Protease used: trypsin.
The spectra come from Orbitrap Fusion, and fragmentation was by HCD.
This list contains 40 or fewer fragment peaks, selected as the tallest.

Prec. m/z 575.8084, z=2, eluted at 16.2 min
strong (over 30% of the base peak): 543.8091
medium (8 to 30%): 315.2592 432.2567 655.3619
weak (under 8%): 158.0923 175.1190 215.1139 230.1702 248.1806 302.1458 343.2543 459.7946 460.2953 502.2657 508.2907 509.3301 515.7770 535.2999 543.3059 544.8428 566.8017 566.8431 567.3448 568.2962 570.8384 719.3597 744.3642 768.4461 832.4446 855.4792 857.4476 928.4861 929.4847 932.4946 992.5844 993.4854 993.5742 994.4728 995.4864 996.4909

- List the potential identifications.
  1. [TMT6plex]-IM[Oxidation]NDLSGR [very high, 99%]

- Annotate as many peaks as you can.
  158.0923: y1-NH3
175.1190: y1
215.1139: y2-NH3
230.1702: intact tag
302.1458: y3-NH3
315.2592: a1
343.2543: b1
432.2567: y4
543.8091: p-CH4SO++
566.8017: p-H2O++
655.3619: b4-CH4SO
719.3597: b4
744.3642: y7-CH4SO
768.4461: b5-CH4SO
832.4446: b5
855.4792: b6-CH4SO